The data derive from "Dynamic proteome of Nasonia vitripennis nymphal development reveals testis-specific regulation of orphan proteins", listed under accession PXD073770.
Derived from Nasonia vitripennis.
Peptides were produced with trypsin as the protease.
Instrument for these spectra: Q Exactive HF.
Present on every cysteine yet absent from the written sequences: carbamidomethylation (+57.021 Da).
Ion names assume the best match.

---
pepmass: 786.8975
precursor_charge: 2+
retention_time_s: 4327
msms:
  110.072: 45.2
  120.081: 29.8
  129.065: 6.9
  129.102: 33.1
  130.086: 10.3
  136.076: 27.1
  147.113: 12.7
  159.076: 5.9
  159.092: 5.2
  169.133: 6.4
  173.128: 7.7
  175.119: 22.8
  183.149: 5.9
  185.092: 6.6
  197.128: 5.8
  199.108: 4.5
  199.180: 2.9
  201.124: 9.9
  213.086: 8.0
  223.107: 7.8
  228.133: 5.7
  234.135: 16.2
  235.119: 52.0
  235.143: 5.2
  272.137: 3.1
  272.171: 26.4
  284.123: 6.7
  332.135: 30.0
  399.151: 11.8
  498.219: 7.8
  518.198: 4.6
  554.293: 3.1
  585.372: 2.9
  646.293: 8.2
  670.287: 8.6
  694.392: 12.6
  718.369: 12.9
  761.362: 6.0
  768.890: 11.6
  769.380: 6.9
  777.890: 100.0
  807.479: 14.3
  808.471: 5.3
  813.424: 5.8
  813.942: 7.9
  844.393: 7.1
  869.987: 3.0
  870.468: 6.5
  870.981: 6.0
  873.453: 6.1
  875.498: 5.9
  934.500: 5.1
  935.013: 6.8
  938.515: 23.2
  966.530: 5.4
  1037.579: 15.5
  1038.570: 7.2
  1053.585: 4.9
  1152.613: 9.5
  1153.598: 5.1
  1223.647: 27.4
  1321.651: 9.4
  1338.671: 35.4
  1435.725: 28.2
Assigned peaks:
777.890	precursor-H2O++
235.119	b2
110.072	imm H
1338.671	y12
332.135	b3-H2O
120.081	imm F
1435.725	y13
1223.647	y11
938.515	y8
175.119	y1
1037.579	y9
807.479	y7
718.369	y13++
694.392	y6
399.151	int. PDAD
201.124	int. SL
1152.613	y10
1321.651	y12-NH3
213.086	int. PD
498.219	int. PDADV
173.128	int. SL-CO
284.123	int. PDA
185.092	int. PD-CO
159.076	int. AS
518.198	b5-H2O
Best match: HPDADVMITFASLR (very strong, 99%)
Modifications: none
Formula: C69H109N19O21S
Mass error: +2.4 ppm
Matched intensity: 63%
Cleavages seen: 9 of 13
Source protein: ATP-citrate synthase (100119651, A0A7M7H182)
Position in protein: 550-563
Observed mass: 1571.780 Da
Residues whose order the peaks leave open: T9-L13